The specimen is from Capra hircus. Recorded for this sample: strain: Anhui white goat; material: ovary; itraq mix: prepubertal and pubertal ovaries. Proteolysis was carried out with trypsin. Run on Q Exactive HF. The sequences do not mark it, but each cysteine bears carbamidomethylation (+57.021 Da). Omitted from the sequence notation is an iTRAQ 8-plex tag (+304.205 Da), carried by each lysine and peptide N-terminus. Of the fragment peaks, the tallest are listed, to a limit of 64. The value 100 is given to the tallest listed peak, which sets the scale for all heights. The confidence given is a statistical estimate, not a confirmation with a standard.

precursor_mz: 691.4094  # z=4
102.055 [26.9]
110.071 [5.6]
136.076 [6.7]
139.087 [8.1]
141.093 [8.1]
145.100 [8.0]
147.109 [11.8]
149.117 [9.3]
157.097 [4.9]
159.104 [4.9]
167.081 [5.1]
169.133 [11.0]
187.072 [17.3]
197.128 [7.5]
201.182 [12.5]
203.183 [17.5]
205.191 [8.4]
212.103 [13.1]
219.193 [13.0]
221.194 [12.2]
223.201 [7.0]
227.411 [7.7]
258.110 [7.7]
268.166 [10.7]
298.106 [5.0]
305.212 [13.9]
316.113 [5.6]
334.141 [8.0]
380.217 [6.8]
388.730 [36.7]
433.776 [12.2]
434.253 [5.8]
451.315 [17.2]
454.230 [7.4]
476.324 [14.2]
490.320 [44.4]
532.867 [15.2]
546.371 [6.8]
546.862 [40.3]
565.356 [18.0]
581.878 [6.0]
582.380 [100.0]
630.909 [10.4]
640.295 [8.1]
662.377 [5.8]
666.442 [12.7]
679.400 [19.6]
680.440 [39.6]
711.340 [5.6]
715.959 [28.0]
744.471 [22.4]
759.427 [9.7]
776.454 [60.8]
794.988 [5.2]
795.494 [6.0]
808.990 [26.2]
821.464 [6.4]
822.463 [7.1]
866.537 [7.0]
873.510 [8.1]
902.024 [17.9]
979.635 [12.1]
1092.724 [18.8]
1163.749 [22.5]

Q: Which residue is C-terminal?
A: K = lysine.

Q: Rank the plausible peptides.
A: EKLIAPVAGEEGAIPNNK, probability 99%

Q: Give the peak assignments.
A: {"imm(E)": 102.06, "internal PV-CO": 169.13, "internal GE": 187.07, "internal PV": 197.13, "internal PN": 212.10, "internal APV": 268.17, "whole tag": 305.21, "internal GEE": 316.11, "y4-NH3++": 380.22, "y4++": 388.73, "b2++": 433.78, "b1": 434.25, "y1": 451.32, "internal PVAGE": 454.23, "b3++": 490.32, "b4++": 546.86, "y2": 565.36, "b5++": 582.38, "b6++": 630.91, "y3-NH3": 662.38, "y3": 679.40, "b7++": 680.44, "b8++": 715.96, "b9++": 744.47, "y4-NH3": 759.43, "y4": 776.45, "b10++": 808.99, "b11++": 873.51, "b12++": 902.02, "b3": 979.64, "b4": 1092.72, "b5": 1163.75}

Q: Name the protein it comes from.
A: L-lactate dehydrogenase (LDHB, A0A452E480), residues 6 to 23 (not unique: other genes encoding it, 2).

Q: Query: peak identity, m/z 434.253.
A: What appears at m/z 434.253 is b1, namely the first residue (E), charge 1+.

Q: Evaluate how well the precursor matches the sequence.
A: The m/z calculates to 691.4099, so the error is -0.8 ppm.